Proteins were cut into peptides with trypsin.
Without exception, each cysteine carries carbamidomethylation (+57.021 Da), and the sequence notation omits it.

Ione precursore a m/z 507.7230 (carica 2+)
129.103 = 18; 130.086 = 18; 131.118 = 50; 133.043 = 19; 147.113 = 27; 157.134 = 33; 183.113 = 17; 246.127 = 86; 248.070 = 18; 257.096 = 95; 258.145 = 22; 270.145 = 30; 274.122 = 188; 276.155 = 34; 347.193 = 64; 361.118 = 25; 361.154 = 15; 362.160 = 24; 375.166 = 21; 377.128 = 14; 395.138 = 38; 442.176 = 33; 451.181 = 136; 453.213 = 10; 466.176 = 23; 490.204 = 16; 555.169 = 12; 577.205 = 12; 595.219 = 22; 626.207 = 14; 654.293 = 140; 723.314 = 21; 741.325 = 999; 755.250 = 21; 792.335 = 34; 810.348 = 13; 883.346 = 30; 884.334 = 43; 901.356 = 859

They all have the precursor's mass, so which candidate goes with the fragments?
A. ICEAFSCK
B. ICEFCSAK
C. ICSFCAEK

C fits best. Matched b and y ions per candidate: 5 for A, 5 for B and 9 for C.

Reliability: firm, 99%
Fragment annotation: y1-18 (129.10), y1-17 (130.09), Imm-C(cam) (133.04), y1 (147.11), a2 (246.13), int. CS (248.07), y2-18 (258.15), b2 (274.12), y2 (276.16), y3 (347.19), int. CAE (361.12), b3 (361.15), y6-18(2+) (362.16), int. CSF-18 (377.13), int. CSF (395.14), y7-18(2+) (442.18), y7(2+) (451.18), int. SFCA (466.18), int. CSFC (555.17), y5 (654.29), y6-18 (723.31), y6 (741.33), y7-18 (883.35), y7-17 (884.33), y7 (901.36)